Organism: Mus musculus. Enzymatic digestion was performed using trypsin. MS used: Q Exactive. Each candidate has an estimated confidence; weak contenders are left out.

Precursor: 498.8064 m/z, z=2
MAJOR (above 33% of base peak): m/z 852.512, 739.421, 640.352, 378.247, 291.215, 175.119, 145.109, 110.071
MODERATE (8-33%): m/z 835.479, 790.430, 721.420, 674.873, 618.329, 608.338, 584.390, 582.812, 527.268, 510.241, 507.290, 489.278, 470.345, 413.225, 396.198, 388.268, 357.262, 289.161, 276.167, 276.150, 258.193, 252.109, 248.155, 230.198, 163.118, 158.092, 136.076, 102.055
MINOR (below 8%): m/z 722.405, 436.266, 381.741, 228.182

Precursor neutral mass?
The calculation (m/z − 1.00728) × 2 returns 995.598 Da.

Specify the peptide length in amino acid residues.
Its length is 7 residues.

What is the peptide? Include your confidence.
[+144.1021]-LVLNHTR (very high)

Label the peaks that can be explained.
| m/z | ion |
|---|---|
| 145.11 | whole tag |
| 739.42 | y6 |
| 175.12 | y1 |
| 640.35 | y5 |
| 110.07 | imm H |
| 258.19 | b1 |
| 584.39 | b4 |
| 527.27 | y4 |
| 230.20 | a1 |
| 357.26 | b2 |
| 158.09 | y1-NH3 |
| 510.24 | y4-NH3 |
| 413.23 | y3 |
| 276.17 | y2 |
| 396.20 | y3-NH3 |
| 470.35 | b3 |
| 252.11 | NH internal |

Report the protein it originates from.
Cation channel sperm-associated auxiliary subunit TMEM249 (Tmem249, A0A2R8VHF7), residues 47 to 53.

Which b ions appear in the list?
b1, b2, b3 and b4.